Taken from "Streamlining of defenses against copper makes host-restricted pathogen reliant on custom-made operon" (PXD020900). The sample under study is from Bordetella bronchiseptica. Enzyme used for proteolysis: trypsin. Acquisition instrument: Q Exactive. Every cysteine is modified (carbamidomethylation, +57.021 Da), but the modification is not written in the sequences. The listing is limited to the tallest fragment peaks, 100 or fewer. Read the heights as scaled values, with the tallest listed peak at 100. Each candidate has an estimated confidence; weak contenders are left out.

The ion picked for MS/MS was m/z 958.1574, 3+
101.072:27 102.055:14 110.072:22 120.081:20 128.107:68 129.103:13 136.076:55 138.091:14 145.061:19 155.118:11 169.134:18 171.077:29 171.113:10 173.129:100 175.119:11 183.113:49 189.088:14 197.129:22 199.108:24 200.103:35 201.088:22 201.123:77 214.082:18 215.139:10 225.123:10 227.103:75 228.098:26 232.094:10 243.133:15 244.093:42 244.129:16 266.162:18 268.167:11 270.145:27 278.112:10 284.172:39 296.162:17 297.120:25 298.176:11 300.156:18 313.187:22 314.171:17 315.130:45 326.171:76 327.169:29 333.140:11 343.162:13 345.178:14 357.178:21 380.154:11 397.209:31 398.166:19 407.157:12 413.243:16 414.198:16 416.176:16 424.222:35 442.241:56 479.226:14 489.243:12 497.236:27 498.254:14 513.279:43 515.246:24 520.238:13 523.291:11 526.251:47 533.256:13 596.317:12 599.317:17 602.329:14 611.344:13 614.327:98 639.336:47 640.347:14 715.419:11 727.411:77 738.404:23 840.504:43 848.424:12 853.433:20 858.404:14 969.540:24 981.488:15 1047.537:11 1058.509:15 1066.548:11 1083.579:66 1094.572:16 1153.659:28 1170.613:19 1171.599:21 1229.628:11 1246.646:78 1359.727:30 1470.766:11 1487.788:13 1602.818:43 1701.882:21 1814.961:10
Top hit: VTSGSTPEVAELVDQLYNEIITAGTHK
Confidence: secure, 99%
Monoisotopic mass: 2871.4502 Da | Explained intensity: 72% | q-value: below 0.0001 | Measured neutral mass: 2871.450 Da
Explained peaks:
173.129 a(2)
614.327 y(6)
1246.646 y(11)
201.123 b(2)
727.411 y(7)
326.171 int PEV
227.103 int PE
1083.579 y(10)
442.241 y(4)
136.076 immonium Y
183.113 b(2)-H2O
526.251 int PEVAE
639.336 int PEVAEL
513.279 y(5)
840.504 y(8)
1602.818 y(14)
244.093 int DQ
284.172 y(2)
397.209 int PEVA
1359.727 y(12)
171.077 int TS-H2O
327.169 b(4)-H2O
101.072 immonium Q
270.145 b(3)-H2O
969.540 y(9)
199.108 int TP
515.246 b(6)-H2O
110.072 immonium H
201.088 int AE
197.129 int IT-H2O
357.178 int DQL
1701.882 y(15)
1170.613 y(21)^2
145.061 int SG
300.156 int EVA
214.082 int SGS-H2O
266.162 y(2)-H2O
296.162 int AEL-H2O
314.171 int AEL
414.198 b(5)-H2O
413.243 int VAEL
243.133 int EL
1058.509 b(11)
102.055 immonium E
345.178 b(4)
189.088 int TS
129.103 y(1)-H2O
520.238 int DQLY
1487.788 y(13)
533.256 b(6)
343.162 int VDQ
596.317 y(6)-H2O
407.157 int YNE
1066.548 y(10)-NH3
333.140 int TSGS
1470.766 y(13)-NH3
1229.628 y(11)-NH3
278.112 int YN
232.094 int SGS
171.113 int VA
215.139 int IT
225.123 int EL-H2O
1814.961 y(16)